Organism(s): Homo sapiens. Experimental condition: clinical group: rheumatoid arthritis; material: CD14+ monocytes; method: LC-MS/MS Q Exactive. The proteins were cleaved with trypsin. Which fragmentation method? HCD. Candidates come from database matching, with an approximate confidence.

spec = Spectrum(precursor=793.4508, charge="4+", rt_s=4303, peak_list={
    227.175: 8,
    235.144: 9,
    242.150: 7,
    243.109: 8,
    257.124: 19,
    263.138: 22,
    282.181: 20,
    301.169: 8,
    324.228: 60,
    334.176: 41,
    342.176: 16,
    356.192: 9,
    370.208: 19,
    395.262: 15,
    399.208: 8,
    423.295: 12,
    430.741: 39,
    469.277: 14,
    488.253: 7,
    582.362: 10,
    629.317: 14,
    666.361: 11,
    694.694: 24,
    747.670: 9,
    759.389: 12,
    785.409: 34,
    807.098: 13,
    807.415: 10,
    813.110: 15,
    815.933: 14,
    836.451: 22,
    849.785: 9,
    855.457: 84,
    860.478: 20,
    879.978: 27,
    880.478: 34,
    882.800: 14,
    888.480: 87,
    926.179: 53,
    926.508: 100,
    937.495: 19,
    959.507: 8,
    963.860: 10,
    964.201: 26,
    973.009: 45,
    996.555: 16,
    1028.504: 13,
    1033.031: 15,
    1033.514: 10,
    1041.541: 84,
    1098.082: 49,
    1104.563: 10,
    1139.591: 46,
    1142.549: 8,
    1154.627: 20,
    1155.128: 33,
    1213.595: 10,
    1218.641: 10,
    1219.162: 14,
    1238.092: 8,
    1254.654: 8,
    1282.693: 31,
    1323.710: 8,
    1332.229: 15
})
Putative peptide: ALPLIVGAQLIHADKLGEKVEDSTMPIRR [99%]
Mods: none | Chemical formula: C140H240N40O41S | Theoretical neutral mass: 3169.7645 Da | Error: +3.0 ppm | Explained intensity: 73% | Bond coverage: 17 of 28 | Source protein: Heterochromatin protein 1-binding protein 3 (HP1BP3, Q5SSJ5)
Labelled peaks: y7 = 860.478, y7^2 = 430.741, y8^2 = 488.253, y11^2 = 666.361, y13^2 = 759.389, y14^2 = 815.933, y15^2 = 879.978, y16^2 = 937.495, y17^2 = 973.009, y18^2 = 1041.541, y18^3 = 694.694, y19^2 = 1098.082, y20^2 = 1154.627, y21^2 = 1218.641, y22^3 = 836.451, y23^2 = 1282.693, y23^3 = 855.457, y24^2 = 1332.229, y24^3 = 888.480, y25^3 = 926.179, y26^3 = 963.860, b3 = 282.181, b4 = 395.262, y14-NH3^2 = 807.415, y18-NH3^2 = 1033.031, y24-NH3^2 = 1323.710, LI internal = 227.175, QL internal = 242.150, GAQ internal = 257.124, LPL internal = 324.228, VGAQ internal = 356.192, GAQL internal = 370.208, PLIV internal = 423.295, y15^2 iso1 = 880.478, y25^3 iso1 = 926.508, y26^3 iso1 = 964.201, y20^2 iso1 = 1155.128